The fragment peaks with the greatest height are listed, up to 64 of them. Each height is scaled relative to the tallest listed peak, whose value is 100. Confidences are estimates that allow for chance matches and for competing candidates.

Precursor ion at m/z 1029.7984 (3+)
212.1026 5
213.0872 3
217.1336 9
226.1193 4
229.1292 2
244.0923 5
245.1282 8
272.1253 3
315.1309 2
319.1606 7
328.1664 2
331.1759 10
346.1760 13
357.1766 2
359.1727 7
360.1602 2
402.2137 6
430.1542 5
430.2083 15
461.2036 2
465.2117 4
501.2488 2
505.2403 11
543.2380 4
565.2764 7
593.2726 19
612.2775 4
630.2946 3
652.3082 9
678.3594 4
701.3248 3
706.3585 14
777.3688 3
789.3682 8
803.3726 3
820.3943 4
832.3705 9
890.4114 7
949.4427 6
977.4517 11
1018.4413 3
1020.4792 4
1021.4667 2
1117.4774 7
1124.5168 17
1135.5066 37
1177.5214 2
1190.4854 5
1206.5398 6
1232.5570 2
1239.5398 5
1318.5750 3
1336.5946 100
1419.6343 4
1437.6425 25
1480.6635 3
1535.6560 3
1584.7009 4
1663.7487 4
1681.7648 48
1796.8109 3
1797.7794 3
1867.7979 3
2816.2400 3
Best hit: EAAPGGFAYINEADPFTPDFSTHFWGDK
Reliability: near certain
Elemental formula: C144H191N33O44
Theoretical neutral mass: 3086.3723 Da
Backbone bonds with an ion: 15 of 27
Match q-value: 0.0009
Observed mass: 3086.373 Da
Order not fixed by the main ion series: E1-A3, P4-F7, Y9-D14, G26-K28
Fragment matches:
212.1026 5 int PGG
213.0872 3 int DP
217.1336 9 int PF-CO
226.1193 4 int APG
229.1292 2 unassigned
244.0923 5 int NE
245.1282 8 int PF
272.1253 3 b3
315.1309 2 int NEA
319.1606 7 y3
328.1664 2 int PFT-H2O
331.1759 10 unassigned
346.1760 13 int PFT
357.1766 2 int INE
359.1727 7 int PGGF
360.1602 2 unassigned
402.2137 6 unassigned
430.1542 5 int NEAD
430.2083 15 int PGGFA
461.2036 2 int DPFT
465.2117 4 b6-H2O
501.2488 2 unassigned
505.2403 11 y4
543.2380 4 unassigned
565.2764 7 unassigned
593.2726 19 int PGGFAY
612.2775 4 b7-H2O
630.2946 3 b7
652.3082 9 y5
678.3594 4 unassigned
701.3248 3 b8
706.3585 14 unassigned
777.3688 3 unassigned
789.3682 8 y6
803.3726 3 unassigned
820.3943 4 unassigned
832.3705 9 y14-H2O++
890.4114 7 y7
949.4427 6 unassigned
977.4517 11 y8
1018.4413 3 unassigned
1020.4792 4 unassigned
1021.4667 2 unassigned
1117.4774 7 unassigned
1124.5168 17 y9
1135.5066 37 unassigned
1177.5214 2 unassigned
1190.4854 5 unassigned
1206.5398 6 unassigned
1232.5570 2 unassigned
1239.5398 5 y10
1318.5750 3 y11-H2O
1336.5946 100 y11
1419.6343 4 y12-H2O
1437.6425 25 y12
1480.6635 3 unassigned
1535.6560 3 unassigned
1584.7009 4 y13
1663.7487 4 y14-H2O
1681.7648 48 y14
1796.8109 3 unassigned
1797.7794 3 unassigned
1867.7979 3 unassigned
2816.2400 3 y25

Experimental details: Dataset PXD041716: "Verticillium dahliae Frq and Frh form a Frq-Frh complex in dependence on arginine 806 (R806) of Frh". The biological material was derived from Verticillium dahliae JR2. Sample details: strain: JR2; material: mycelium; medium: simulated xylem medium; time: 2 days; extract: GFP pull-down eluate. The digesting enzyme was trypsin. Data acquired on Q Exactive HF. Fragment peaks have been charge-reduced to 1+ wherever their charge could be determined.